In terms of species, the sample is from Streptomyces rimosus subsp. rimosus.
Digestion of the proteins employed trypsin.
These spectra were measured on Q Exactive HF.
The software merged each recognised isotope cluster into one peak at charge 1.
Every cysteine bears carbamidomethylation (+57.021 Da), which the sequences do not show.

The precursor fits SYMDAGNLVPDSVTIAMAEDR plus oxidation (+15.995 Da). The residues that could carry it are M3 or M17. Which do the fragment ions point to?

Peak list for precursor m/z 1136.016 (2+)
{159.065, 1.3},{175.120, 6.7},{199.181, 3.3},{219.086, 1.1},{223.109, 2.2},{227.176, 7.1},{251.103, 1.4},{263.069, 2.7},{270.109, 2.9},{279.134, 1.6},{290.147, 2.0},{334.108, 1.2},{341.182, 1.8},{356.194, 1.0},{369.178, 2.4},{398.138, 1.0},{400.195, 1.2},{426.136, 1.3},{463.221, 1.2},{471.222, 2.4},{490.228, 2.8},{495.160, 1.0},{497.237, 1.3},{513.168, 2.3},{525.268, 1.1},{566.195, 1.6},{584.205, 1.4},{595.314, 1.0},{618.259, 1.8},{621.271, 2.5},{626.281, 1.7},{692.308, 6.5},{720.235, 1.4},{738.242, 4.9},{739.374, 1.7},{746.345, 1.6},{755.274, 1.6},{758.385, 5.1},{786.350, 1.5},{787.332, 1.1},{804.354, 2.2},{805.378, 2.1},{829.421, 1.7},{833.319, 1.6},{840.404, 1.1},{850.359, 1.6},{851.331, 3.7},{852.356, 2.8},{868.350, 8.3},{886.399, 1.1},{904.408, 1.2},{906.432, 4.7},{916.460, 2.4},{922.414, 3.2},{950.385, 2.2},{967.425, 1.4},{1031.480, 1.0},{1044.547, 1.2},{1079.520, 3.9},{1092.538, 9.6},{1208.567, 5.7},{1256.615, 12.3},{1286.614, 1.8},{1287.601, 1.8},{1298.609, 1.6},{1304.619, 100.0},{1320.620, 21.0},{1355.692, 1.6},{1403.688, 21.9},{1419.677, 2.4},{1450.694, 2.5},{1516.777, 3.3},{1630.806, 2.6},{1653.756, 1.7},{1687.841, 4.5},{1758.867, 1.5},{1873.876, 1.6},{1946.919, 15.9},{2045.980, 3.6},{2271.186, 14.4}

It is M3, and not M17, that fits y10 at 1092.538, y12 at 1304.619 and y13 at 1403.688. Position of the modification: M3. Written out: SYM[+15.9949]DAGNLVPDSVTIAMAEDR.

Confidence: 0.99
Fragment ions:
y1	175.120
a2	223.109
b2	251.103
int M[+15.9949]D	263.069
y2	290.147
int M[+15.9949]DA	334.108
int AGNL	356.194
b3	398.138
int YM[+15.9949]D	426.136
y4	490.228
b4-H2O	495.160
b4	513.168
b5-H2O	566.195
b5	584.205
y5	621.271
y6	692.308
b7-NH3	738.242
b7	755.274
b8-CH4SO	804.354
y7	805.378
b8-NH3	851.331
b8	868.350
y8	906.432
b9-NH3	950.385
b9	967.425
y10	1092.538
y12-H2O	1286.614
y12-NH3	1287.601
y12	1304.619
y13	1403.688
y14	1516.777
y15	1630.806
y16	1687.841
y17	1758.867
y18	1873.876